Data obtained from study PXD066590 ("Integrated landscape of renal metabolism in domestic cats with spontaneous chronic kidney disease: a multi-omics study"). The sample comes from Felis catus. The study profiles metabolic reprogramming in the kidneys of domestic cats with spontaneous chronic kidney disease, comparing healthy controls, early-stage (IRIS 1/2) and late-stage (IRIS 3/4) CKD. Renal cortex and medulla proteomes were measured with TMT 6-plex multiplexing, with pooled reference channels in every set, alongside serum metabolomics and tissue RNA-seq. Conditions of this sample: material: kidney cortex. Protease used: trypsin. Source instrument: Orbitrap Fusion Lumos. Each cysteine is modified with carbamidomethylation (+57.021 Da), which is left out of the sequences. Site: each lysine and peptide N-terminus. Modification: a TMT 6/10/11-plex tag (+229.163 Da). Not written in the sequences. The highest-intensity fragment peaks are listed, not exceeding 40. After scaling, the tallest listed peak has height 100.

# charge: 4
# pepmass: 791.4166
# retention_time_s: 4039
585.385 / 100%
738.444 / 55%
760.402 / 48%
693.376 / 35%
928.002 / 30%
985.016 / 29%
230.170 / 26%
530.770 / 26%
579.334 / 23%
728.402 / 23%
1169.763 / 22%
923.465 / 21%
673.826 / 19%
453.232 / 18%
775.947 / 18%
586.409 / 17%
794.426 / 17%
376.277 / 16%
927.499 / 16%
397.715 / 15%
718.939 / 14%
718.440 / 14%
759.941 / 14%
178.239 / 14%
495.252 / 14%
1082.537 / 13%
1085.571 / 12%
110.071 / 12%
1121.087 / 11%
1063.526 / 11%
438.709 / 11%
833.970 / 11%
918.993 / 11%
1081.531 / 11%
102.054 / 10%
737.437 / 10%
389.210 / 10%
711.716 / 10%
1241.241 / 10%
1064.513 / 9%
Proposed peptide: YSVNTEASLDSTDDEHPEKPIK
Confidence: 99%
Elemental formula: C129[13C]12H223N30[15N]3O48 | Error: +1.1 ppm | Share of listed intensity explained: 59% | Bonds covered: 12 of 21 | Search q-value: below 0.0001 | Species: Felis catus | Measured neutral mass: 3161.637 Da | Order not shown by the fragments: Y1-V3, A7-S8, S11-D13, E15-H16, P17-K19, P20-I21
Interpreted peaks: imm(E) 102.054, imm(H) 110.071, tag ion 230.170, y1+ 376.277, b3+ 579.334, y6++ 585.385, y3+ 586.409, b4+ 693.376, y8++ 718.440, y8++ 13C 718.939, y9++ 775.947, b5+ 794.426, y12-NH3++ 918.993, b6+ 923.465, y12++ 927.499, y12++ 13C 928.002, y13++ 985.016, b8-H2O+ 1063.526, b8-NH3+ 1064.513, b8+ 1081.531, b8+ 13C 1082.537, y6+ 1169.763